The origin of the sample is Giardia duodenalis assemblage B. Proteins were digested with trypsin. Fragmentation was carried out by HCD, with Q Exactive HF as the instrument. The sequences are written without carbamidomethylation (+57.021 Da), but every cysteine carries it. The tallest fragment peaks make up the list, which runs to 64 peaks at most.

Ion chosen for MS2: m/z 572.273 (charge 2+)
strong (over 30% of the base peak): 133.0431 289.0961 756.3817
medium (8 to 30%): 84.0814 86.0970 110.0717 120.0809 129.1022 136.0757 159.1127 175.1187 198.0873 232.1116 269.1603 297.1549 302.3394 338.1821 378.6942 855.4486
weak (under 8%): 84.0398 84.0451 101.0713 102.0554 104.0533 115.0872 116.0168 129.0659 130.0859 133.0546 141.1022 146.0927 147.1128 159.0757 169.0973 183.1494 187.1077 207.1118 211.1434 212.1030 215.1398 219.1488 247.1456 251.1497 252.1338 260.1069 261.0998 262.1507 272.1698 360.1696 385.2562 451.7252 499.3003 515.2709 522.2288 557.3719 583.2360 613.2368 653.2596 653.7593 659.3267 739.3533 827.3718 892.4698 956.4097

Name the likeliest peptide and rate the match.
GACVPCNPIR
How sure: 99%

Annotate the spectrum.
immonium L/I (86.10), a(2) (101.07), b(2) (129.07), immonium C(cam) (133.04), y(1) (175.12), PI-CO internal (183.15), PI internal (211.14), NP internal (212.10), CV-CO internal (232.11), CV internal (260.11), a(3) (261.10), b(3) (289.10), y(6)++ (378.69), y(3) (385.26), y(4) (499.30), y(5) (659.33), y(6)-NH3 (739.35), y(6) (756.38), y(7) (855.45)

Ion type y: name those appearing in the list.
y1, y3, y4, y5, y6 and y7.